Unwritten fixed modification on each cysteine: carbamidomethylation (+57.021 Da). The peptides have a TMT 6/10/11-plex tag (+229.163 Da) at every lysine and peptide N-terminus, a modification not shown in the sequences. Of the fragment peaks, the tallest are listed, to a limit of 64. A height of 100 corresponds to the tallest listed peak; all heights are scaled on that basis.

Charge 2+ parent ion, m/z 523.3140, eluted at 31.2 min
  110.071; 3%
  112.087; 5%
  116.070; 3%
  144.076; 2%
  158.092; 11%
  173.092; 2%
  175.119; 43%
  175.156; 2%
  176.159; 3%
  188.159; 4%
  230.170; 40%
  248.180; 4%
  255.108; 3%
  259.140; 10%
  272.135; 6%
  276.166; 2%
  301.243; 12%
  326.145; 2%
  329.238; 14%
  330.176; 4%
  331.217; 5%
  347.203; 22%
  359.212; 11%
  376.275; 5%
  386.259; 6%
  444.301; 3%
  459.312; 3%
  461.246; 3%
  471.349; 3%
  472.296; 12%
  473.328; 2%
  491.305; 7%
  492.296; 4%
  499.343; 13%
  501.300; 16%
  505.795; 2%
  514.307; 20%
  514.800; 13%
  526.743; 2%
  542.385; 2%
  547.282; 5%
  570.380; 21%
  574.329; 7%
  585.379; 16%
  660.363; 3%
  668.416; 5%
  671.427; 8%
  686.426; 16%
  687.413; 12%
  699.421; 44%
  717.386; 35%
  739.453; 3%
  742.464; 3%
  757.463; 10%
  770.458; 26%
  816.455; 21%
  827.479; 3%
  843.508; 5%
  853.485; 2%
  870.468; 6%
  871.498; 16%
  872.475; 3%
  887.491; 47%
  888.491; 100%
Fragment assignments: 175.119 [y(1)+]; 276.166 [y(2)+]; 347.203 [y(3)+]; 547.282 [y(5)+]; 660.363 [y(6)+]; 717.386 [y(7)+]; 329.238 [b(1)+]; 386.259 [b(2)+]; 499.343 [b(3)+]; 570.380 [b(4)+]; 699.421 [b(5)+]; 770.458 [b(6)+]; 158.092 [y(1)-NH3+]; 259.140 [y(2)-NH3+]; 330.176 [y(3)-NH3+]; 301.243 [a(1)+]; 471.349 [a(3)+]; 542.385 [a(4)+]; 671.427 [a(5)+]; 742.464 [a(6)+]; 514.307 [precursor-H2O++]; 514.800 [precursor-NH3++]; 173.092 [internal AT]; 112.087 [Imm-R-NH3]; 230.170 [cleaved tag]
Putative peptide: VGLAEATR [secure]
Mods: only the fixed ones
Chemical formula: C42[13C]4H81N12[15N]O14
Calculated mass: 1044.6130 Da
Error: +0.4 ppm
Share of listed intensity explained: 49%
Cleavages seen: 7 of 7
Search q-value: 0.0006
Organism: Felis catus
Measured neutral mass: 1044.613 Da

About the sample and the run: Species of origin: Felis catus. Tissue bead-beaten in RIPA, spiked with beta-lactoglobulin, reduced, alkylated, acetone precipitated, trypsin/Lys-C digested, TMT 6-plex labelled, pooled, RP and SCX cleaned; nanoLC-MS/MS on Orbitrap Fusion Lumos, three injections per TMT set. Recorded for this sample: material: kidney cortex. Protease: trypsin. Source instrument: Orbitrap Fusion Lumos.